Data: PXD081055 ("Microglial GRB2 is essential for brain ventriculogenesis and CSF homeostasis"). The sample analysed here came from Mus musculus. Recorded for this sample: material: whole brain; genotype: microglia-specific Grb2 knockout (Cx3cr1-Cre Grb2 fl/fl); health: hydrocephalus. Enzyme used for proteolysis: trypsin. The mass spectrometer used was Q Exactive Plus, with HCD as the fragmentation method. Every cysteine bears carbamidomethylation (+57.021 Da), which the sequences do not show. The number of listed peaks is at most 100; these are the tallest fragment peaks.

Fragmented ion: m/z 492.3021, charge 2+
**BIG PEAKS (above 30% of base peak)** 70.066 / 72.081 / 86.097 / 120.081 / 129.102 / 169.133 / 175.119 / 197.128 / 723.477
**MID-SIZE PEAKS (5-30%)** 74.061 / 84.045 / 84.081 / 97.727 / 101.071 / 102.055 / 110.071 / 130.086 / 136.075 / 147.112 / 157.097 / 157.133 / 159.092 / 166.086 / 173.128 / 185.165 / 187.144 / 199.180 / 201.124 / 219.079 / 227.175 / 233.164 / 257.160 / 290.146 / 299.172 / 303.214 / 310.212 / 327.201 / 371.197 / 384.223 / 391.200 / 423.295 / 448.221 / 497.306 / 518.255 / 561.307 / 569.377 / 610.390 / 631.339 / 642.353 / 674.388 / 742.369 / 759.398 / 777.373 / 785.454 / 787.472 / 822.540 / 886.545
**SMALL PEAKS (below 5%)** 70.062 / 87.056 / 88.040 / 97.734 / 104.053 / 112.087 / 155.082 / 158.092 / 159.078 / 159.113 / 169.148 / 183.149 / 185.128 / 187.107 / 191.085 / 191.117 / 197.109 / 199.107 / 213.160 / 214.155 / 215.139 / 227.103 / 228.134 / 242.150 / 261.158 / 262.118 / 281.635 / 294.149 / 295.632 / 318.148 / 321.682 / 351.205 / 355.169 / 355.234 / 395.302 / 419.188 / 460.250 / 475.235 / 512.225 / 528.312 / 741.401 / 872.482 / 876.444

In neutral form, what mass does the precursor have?
Mass (neutral) 982.590 Da, computed as (m/z − 1.00728) × 2.

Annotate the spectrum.
86.097 [imm. L/I], 70.066 [imm. P], 169.133 [a2+], 197.128 [b2+], 72.081 [imm. V], 129.102 [y1-H2O+], 723.477 [y7-CH4SO+], 448.221 [y4+], 199.180 [internal II-CO], 310.212 [b3+], 787.472 [y7+], 561.307 [y5+], 384.223 [y4-CH4SO+], 497.306 [y5-CH4SO+], 391.200 [y3+], 610.390 [y6-CH4SO+], 84.081 [imm. K-NH3], 674.388 [y6+], 147.112 [y1+], 327.201 [y3-CH4SO+], 227.175 [internal II], 423.295 [b4+], 130.086 [y1-NH3+], 822.540 [y8-CH4SO+], 185.165 [internal VI-CO], 886.545 [y8+], 395.302 [a4+], 294.149 [y2+], 213.160 [internal VI], 155.082 [internal GP], 104.053 [imm. M]

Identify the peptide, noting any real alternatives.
{"PVIILGPM[Oxidation]K": "firm"}

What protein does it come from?
Disks large homolog 2 (Dlg2, Q91XM9), residues 664 to 672; it is shared, with other genes numbering 2.

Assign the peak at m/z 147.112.
Ion: y1+. m/z: 147.112. Corresponds to the last residue (K), charge 1+.